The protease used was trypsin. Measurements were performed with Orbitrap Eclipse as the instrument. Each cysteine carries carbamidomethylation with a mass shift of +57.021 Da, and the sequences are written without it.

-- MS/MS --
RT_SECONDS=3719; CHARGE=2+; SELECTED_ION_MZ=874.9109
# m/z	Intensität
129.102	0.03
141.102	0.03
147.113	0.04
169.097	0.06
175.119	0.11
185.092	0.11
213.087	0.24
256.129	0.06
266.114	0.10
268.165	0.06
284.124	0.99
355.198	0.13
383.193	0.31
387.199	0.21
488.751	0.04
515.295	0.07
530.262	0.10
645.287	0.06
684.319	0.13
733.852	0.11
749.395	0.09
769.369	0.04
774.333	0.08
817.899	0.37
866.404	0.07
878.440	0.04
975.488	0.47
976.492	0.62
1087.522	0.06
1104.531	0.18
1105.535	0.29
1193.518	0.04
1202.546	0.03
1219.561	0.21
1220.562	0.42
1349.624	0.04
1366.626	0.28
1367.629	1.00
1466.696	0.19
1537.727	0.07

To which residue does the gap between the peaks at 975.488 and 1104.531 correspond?
Gap of 129.043 observed, consistent with residue mass 129.043 for glutamate (E).

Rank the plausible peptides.
DPAVFDEPESFKPDR [confident]

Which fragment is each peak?
141.102 -> int PA-CO | 169.097 -> int PA | 175.119 -> y1 | 185.092 -> a2 | 213.087 -> b2 | 256.129 -> a3 | 266.114 -> b3-H2O | 268.165 -> int PAV | 284.124 -> b3 | 355.198 -> a4 | 383.193 -> b4 | 387.199 -> y3 | 515.295 -> y4 | 530.262 -> b5 | 645.287 -> b6 | 749.395 -> y6 | 774.333 -> b7 | 866.404 -> precursor-NH3 2+ | 878.440 -> y7 | 975.488 -> y8 | 1104.531 -> y9 | 1219.561 -> y10 | 1366.626 -> y11

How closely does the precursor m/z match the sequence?
The deviation from the calculated m/z of 874.9099 is +1.1 ppm.

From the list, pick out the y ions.
y1, y3, y4, y6, y7, y8, y9, y10 and y11.

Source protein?
Uncharacterized protein (KIW84_057316, A0A9D5ANP0, Pisum sativum), residues 410 to 424.